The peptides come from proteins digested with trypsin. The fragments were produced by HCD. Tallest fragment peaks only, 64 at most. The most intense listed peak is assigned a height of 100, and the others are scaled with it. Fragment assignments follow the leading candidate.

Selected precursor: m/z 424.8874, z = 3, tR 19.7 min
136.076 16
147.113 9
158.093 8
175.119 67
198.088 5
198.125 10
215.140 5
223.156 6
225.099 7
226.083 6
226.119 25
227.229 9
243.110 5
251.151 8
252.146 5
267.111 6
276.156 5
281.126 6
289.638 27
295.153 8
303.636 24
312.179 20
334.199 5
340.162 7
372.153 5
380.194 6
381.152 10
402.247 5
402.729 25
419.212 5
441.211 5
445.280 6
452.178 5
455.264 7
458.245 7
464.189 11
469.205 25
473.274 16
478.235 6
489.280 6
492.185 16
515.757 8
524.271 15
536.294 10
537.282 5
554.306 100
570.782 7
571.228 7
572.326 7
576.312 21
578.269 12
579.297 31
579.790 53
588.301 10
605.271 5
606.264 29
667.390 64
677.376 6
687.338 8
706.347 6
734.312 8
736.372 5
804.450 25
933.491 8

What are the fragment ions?
y1 +R	175.119
y2 +H	312.179
y4 +EL	554.306
y5 +I	667.390
y5++	334.199
y6 +H	804.450
y6++	402.729
y7 +E	933.491
y8++ +N	524.271
y9++ +Q	588.301
b2 +PQ	226.119
b3 +N	340.162
b4 +E	469.205
b5 +H	606.264
b5++	303.636
y1-NH3	158.093
y2-NH3	295.153
y4-H2O	536.294
y4-NH3	537.282
y7-H2O++	458.245
y8-NH3++	515.757
y9-H2O++	579.297
y9-NH3++	579.790
b4-NH3	452.178
a2	198.125
a4	441.211
a5	578.269
prec-NH3+++	419.212
internal HI-CO	223.156
internal QN	243.110
internal HI	251.151
internal EH	267.111
internal QNE	372.153
internal EHI	380.194
internal NEH	381.152

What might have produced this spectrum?
1. PQNEHIELHR (99%)

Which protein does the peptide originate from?
Ribosome biogenesis protein NSA2 homolog (nsa2, F1QDL2), residues 2 to 11.

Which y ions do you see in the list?
y1, y2, y4, y5, y6, y7, y8 and y9.

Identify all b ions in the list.
b2, b3, b4 and b5.

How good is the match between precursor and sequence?
Compared with the calculated m/z (424.8863), the error amounts to +2.6 ppm.